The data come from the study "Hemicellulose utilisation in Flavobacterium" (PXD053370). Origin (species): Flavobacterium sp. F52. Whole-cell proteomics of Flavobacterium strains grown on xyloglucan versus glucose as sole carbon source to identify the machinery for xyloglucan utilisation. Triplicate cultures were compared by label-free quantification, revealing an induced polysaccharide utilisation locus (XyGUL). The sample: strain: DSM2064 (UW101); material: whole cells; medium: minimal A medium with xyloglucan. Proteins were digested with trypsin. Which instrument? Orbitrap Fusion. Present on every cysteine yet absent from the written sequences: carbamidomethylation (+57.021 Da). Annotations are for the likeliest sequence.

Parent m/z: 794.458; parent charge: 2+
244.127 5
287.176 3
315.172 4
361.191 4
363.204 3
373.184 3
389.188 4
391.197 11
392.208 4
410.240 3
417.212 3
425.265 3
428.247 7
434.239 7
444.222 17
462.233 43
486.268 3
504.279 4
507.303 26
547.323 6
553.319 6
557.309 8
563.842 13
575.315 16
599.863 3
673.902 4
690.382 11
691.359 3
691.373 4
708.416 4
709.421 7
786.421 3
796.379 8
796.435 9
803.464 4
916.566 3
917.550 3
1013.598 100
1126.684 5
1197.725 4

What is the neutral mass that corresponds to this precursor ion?
1586.901 Da, where the mass equals 2 times (m/z − 1.00728).

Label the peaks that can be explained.
| m/z | ion |
|---|---|
| 244.127 | b3 |
| 363.204 | a4 |
| 373.184 | b4-18 |
| 391.197 | b4 |
| 425.265 | y3 |
| 434.239 | a5 |
| 444.222 | b5-18 |
| 462.233 | b5 |
| 507.303 | y8^2 |
| 547.323 | a6 |
| 553.319 | y4 |
| 557.309 | b6-18 |
| 563.842 | y9^2 |
| 575.315 | b6 |
| 690.382 | y5 |
| 708.416 | y12^2 |
| 803.464 | y6 |
| 1013.598 | y8 |
| 1126.684 | y9 |
| 1197.725 | y10 |

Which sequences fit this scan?
TAAFAIPIIHQLHR - confident, 99%

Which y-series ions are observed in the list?
y3, y4, y5, y6, y8, y9, y10 and y12.

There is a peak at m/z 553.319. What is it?
Peak at m/z 553.319, assigned y4: the last 4 residues (QLHR), charge 1+.

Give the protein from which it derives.
DEAD-box ATP-dependent RNA helicase RhpA (rhlE_3, A0AAC9D5Z7, Flavobacterium anhuiense), residues 52 to 65 (not unique: other genes encoding it, 2).

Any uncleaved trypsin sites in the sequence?
None were missed.